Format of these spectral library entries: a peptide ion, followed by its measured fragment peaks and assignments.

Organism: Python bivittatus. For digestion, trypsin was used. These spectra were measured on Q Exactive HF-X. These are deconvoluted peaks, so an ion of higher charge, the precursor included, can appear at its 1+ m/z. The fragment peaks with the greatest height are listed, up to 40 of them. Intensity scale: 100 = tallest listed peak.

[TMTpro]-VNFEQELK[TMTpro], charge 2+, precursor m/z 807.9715
```text
{209.702, 3}
{230.170, 16}
{232.177, 4}
{233.180, 10}
{305.214, 18} cleaved tag
{376.288, 16} a1
{388.288, 3}
{404.283, 31} b1
{451.320, 33} y1
{518.326, 16} b2
{564.404, 20} y2
{637.400, 6} a3
{665.395, 10} b3
{693.447, 12} y3
{766.442, 4} a4
{794.437, 20} b4
{804.479, 5} y4-NH3
{821.505, 13} y4
{922.496, 14} b5
{932.536, 3} y5-H2O
{950.548, 10} y5
{1023.543, 5} a6
{1051.537, 33} b6
{1053.531, 4}
{1097.615, 10} y6
{1136.628, 3} a7
{1164.622, 18} b7
{1194.635, 4} y7-NH3
{1211.660, 20} y7
{1222.629, 3}
{1228.643, 3}
{1310.729, 7}
{1382.765, 4}
{1385.772, 6}
{1436.788, 8}
{1440.797, 16}
{1453.798, 61}
{1458.814, 83}
{1596.916, 12}
{1614.935, 100} precursor
```
Reliability: secure, 99%

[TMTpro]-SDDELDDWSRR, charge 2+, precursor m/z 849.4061
```text
{175.119, 65} y1
{233.180, 5}
{392.246, 4} b1
{448.230, 7}
{507.273, 18} b2
{545.248, 4} internal DWSR
{563.257, 5}
{586.321, 4} y4-H2O
{587.304, 6} y4-NH3
{604.332, 27} y4
{622.300, 21} b3
{701.348, 5} y5-H2O
{702.331, 8} y5-NH3
{719.358, 24} y5
{751.343, 7} b4
{831.395, 8}
{864.427, 4} b5
{902.399, 4}
{979.454, 23} b6
{1058.501, 4} y8-H2O
{1076.510, 8} y8
{1094.481, 26} b7
{1191.538, 11} y9
{1345.542, 5}
{1363.556, 9}
{1380.567, 11}
{1459.620, 5}
{1477.635, 10}
{1502.629, 6}
{1505.678, 6} b10-H2O
{1519.649, 16}
{1523.692, 23} b10
{1537.667, 11}
{1541.703, 27}
{1619.761, 5}
{1637.772, 19}
{1655.782, 6}
{1662.771, 11}
{1679.786, 73}
{1697.805, 100} precursor
```
Reliability: secure, 99%

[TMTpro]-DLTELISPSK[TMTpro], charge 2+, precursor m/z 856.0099
```text
{175.119, 11}
{230.170, 18}
{232.177, 4}
{233.180, 8}
{287.087, 4}
{305.214, 14} cleaved tag
{323.225, 4}
{388.288, 4}
{420.241, 29} b1
{451.320, 19} y1
{491.294, 5}
{533.325, 13} b2
{538.352, 5} y2
{634.372, 11} b3
{635.405, 65} y3
{722.436, 58} y4
{735.421, 4} a4
{763.416, 38} b4
{835.520, 15} y5
{848.505, 7} a5
{876.499, 50} b5
{948.604, 11} y6
{988.500, 5}
{989.582, 39} b6
{1058.607, 8} b7-H2O
{1076.616, 26} b7
{1178.693, 6} y8
{1219.591, 8}
{1291.779, 5} y9
{1505.716, 6}
{1532.718, 4}
{1536.730, 8}
{1536.877, 4}
{1549.738, 32}
{1549.876, 20}
{1553.751, 47}
{1554.891, 42}
{1693.004, 6}
{1710.881, 45}
{1711.014, 100} precursor
```
Reliability: secure, 99%